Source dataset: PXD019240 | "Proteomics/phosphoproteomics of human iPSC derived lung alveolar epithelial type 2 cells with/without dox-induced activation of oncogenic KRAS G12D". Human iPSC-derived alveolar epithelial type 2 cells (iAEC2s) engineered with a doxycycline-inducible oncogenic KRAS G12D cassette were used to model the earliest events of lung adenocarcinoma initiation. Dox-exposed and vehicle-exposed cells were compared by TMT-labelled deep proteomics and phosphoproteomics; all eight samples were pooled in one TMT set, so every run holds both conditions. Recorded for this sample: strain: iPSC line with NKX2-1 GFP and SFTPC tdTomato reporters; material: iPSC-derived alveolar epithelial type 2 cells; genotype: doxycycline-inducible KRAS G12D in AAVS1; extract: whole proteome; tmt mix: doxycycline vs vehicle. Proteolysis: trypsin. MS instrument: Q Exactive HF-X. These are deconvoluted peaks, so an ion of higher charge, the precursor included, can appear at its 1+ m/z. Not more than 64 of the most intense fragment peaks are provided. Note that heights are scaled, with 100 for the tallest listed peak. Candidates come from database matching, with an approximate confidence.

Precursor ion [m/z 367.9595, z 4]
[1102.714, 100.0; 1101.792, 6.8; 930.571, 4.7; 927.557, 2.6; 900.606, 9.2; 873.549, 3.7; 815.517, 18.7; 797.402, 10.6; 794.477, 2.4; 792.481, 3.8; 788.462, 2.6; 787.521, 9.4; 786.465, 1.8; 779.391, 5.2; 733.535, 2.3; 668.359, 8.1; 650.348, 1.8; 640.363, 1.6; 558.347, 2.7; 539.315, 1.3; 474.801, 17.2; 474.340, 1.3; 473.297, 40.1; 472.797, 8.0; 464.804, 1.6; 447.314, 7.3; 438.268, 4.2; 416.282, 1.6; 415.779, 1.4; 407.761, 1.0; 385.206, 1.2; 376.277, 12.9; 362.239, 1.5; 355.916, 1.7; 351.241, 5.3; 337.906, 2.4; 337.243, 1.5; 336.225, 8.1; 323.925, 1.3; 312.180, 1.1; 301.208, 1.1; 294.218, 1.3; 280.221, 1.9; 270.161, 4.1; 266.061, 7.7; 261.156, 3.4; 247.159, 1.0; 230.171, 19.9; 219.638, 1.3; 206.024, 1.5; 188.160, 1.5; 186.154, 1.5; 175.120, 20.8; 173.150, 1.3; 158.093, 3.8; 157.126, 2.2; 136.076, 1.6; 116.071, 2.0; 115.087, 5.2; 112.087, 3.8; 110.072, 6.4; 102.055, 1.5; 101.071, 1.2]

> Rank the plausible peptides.
[+229.1629]-AHTEEPQAK[+229.1629] (confidence 99%)

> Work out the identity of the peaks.
101.071 (Q immonium), 102.055 (E immonium), 110.072 (H immonium), 219.638 (b(2)^2+), 230.171 (intact tag), 261.156 (b(3)-H2O^2+), 270.161 (b(3)^2+), 301.208 (b(1)), 376.277 (y(1)), 438.268 (b(2)), 447.314 (y(2)), 539.315 (b(3)), 558.347 (y(3)-NH3), 640.363 (a(4)), 650.348 (b(4)-H2O), 668.359 (b(4)), 779.391 (b(5)-H2O), 797.402 (b(5))

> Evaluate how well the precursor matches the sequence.
Calc. m/z 367.9595, error +0.1 ppm.

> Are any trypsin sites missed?
The peptide contains none.

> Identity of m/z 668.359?
m/z 668.359 = b(4); the first 4 residues (AHTE), charge 1+.

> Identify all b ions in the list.
b1, b2, b3, b4 and b5.